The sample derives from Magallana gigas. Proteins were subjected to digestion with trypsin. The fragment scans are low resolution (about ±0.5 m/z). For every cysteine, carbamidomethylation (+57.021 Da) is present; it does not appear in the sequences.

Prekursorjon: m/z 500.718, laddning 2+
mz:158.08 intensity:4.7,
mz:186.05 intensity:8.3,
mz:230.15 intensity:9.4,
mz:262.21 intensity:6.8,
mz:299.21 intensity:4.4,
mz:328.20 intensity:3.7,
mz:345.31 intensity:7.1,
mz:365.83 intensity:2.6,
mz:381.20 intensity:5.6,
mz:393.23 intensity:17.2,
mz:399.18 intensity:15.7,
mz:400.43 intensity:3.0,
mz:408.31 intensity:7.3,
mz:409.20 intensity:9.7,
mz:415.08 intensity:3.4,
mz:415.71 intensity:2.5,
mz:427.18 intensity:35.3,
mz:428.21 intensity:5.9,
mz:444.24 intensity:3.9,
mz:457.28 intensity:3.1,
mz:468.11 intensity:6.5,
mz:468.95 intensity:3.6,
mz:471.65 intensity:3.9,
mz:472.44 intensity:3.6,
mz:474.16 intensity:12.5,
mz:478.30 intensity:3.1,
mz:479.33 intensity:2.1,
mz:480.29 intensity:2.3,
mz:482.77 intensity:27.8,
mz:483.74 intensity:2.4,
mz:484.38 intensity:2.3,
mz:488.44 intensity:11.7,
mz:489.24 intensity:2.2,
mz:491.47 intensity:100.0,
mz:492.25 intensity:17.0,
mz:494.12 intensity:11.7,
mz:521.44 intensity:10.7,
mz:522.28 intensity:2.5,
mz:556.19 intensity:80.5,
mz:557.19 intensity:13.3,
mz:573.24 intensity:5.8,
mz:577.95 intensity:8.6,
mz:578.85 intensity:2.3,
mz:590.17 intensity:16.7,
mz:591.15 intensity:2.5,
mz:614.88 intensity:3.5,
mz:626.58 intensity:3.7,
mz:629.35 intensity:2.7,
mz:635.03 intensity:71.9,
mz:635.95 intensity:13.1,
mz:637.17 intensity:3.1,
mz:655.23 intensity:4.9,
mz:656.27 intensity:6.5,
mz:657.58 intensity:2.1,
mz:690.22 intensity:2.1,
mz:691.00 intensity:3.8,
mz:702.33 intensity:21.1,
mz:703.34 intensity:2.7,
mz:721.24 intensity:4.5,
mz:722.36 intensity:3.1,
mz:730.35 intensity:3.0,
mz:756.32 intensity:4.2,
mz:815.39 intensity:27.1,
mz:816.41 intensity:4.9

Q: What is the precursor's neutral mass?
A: Neutral mass: 999.421 Da; formula: (m/z − 1.00728) × 2.

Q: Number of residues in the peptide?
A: Peptide length = 8 residues.

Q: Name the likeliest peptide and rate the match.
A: EDTVYMDK
Reliability: very high

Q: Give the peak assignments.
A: 491.47 -> parent-H2O++, 556.19 -> y4, 427.18 -> b4-H2O or y7-H2O++, 393.23 -> y3, 590.17 -> b5-H2O, 557.19 -> y4 isotope, 262.21 -> y2, 721.24 -> b6-H2O, 756.32 -> y6, 591.15 -> b5-H2O isotope